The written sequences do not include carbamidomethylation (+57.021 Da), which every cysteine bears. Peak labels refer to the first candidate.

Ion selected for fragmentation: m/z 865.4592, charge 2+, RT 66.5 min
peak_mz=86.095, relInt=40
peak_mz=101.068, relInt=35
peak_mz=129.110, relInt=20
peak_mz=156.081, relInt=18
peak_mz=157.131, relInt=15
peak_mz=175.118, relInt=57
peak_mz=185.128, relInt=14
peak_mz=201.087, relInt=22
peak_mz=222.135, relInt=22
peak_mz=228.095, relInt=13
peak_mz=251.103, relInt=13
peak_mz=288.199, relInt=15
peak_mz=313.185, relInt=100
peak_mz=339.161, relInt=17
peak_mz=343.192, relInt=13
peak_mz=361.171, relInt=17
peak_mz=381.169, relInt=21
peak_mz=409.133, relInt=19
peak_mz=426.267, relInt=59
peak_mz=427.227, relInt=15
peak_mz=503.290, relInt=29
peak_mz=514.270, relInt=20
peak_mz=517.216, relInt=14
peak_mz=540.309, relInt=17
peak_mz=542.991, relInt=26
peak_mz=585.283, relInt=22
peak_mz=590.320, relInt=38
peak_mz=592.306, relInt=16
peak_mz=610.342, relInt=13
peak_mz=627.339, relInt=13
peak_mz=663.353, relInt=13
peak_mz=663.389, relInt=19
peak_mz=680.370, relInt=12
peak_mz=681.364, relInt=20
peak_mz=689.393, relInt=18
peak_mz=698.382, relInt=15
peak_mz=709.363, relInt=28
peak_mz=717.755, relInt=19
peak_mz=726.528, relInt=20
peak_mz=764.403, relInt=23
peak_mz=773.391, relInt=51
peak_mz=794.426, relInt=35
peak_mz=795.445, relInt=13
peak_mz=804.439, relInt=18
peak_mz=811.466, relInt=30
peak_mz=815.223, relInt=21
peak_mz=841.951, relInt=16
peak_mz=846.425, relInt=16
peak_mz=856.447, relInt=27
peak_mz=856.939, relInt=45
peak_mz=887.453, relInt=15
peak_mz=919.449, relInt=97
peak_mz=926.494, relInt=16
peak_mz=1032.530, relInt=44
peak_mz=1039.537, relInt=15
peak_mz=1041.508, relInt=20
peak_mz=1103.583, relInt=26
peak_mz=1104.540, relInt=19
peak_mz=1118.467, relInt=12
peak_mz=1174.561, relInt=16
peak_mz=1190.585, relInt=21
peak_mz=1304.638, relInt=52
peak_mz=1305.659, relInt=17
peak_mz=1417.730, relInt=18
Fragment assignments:
* 175.118 = y1 +R
* 288.199 = y2 +L
* 503.290 = y4 +SQ
* 590.320 = y5 +S
* 689.393 = y6 +V
* 919.449 = y8 +DD
* 1032.530 = y9 +I
* 1103.583 = y10 +A
* 1190.585 = y11 +S
* 1304.638 = y12 +N
* 1417.730 = y13 +L
* 709.363 = y13^2+
* 773.391 = y14^2+ +Q
* 185.128 = b2 +IA
* 313.185 = b3 +Q
* 426.267 = b4 +L
* 540.309 = b5 +N
* 627.339 = b6 +S
* 698.382 = b7 +A
* 811.466 = b8 +I
* 926.494 = b9 +D
* 1041.508 = b10 +D
* 764.403 = y14-18^2+
* 680.370 = b7-18
* 681.364 = b7-17
* 794.426 = b8-17
* 157.131 = a2
* 856.447 = precursor-18^2+
* 856.939 = precursor-17^2+
* 427.227 = int. AQLN
* 86.095 = imm. L/I
Suggested sequence: IAQLNSAIDDVSSQLR
Chance of being right: 99%
Also possible: none close
Formula: C72H124N22O27 | Precursor error: +1.9 ppm | Share of listed intensity explained: 63% | Neutral mass: 1728.904 Da

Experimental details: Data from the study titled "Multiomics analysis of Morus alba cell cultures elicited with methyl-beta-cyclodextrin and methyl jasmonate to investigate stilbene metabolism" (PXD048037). Organism(s): Morus alba. The sample: material: suspension culture cells; extract: total protein, phenol extraction, tryptic digest. The digesting enzyme was trypsin. Fragmentation was carried out by CID, with 6550 iFunnel Q-TOF LC/MS as the instrument.